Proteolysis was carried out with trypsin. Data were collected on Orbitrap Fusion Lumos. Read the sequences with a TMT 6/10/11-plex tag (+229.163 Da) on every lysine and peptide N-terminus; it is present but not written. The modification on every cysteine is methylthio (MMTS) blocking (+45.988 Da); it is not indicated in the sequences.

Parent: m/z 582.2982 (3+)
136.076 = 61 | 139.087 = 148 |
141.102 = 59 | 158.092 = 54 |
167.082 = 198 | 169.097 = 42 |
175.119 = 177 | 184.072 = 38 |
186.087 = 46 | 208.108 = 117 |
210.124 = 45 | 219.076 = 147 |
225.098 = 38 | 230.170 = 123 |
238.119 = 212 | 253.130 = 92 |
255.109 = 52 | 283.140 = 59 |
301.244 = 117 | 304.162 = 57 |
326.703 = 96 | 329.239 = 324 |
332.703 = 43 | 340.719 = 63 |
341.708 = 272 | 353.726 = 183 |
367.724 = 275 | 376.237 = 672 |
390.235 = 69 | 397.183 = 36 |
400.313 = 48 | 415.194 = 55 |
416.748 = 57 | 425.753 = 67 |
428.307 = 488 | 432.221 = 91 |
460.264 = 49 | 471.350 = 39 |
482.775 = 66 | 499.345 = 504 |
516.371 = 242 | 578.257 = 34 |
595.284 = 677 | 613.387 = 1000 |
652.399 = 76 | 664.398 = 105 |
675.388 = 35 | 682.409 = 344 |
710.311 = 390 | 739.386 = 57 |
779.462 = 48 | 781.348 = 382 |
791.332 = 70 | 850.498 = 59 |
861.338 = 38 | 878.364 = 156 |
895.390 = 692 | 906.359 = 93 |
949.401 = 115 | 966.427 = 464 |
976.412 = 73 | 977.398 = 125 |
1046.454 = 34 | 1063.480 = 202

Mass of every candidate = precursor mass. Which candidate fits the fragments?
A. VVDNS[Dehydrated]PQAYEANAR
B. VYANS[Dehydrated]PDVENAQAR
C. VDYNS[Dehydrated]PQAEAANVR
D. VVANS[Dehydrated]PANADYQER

D fits best. Number of matched b and y ions: 3 for A, 2 for B, 2 for C and 16 for D.

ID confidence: 90%
Fragment ions: 136.076 -> immonium Y, 139.087 -> S[Dehydrated]P-CO internal, 141.102 -> PA-CO internal, 158.092 -> y(1)-NH3, 167.082 -> S[Dehydrated]P internal, 169.097 -> PA internal, 175.119 -> y(1), 184.072 -> NS[Dehydrated] internal, 186.087 -> AN internal, 230.170 -> intact tag, 238.119 -> S[Dehydrated]PA internal, 255.109 -> ANS[Dehydrated] internal, 283.140 -> PAN internal, 301.244 -> a(1), 304.162 -> y(2), 329.239 -> b(1), 400.313 -> a(2), 415.194 -> y(3)-NH3, 428.307 -> b(2), 432.221 -> y(3), 471.350 -> a(3), 499.345 -> b(3), 578.257 -> y(4)-NH3, 595.284 -> y(4), 613.387 -> b(4), 664.398 -> b(5)-H2O, 682.409 -> b(5), 710.311 -> y(5), 779.462 -> b(6), 781.348 -> y(6), 850.498 -> b(7), 878.364 -> y(7)-NH3, 895.390 -> y(7), 949.401 -> y(8)-NH3, 966.427 -> y(8), 1046.454 -> y(9)-NH3, 1063.480 -> y(9)